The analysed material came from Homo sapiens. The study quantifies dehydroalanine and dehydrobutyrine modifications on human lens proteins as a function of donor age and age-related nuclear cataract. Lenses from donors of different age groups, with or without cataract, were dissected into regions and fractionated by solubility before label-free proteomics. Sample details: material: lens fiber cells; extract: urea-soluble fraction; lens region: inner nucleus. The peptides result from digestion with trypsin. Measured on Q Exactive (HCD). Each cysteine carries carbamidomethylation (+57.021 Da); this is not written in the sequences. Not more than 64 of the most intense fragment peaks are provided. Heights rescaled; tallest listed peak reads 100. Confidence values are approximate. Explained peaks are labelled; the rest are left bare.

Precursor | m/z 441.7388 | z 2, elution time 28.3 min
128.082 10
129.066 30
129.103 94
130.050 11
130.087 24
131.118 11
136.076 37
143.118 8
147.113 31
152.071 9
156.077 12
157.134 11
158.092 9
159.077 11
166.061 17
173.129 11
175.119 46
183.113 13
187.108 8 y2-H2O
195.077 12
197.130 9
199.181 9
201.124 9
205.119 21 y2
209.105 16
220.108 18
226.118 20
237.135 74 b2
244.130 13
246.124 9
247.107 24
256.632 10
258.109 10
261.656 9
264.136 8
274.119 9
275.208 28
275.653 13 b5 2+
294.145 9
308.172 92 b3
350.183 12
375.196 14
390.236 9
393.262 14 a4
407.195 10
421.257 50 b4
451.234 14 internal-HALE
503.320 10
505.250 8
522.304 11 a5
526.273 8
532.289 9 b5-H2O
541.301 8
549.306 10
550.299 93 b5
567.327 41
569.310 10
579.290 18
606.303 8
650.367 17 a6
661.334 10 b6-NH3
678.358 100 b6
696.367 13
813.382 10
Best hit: VHALEQVS [fairly high]
Elemental formula: C38H63N11O13; Precursor error: +2.7 ppm; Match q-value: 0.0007; Source protein: Phakinin (BFSP2, Q13515); Protein positions: 122-129; Protein's organism: Homo sapiens; Precursor neutral mass: 881.463 Da; Residues the ladder does not order: V1-H2, V7-S8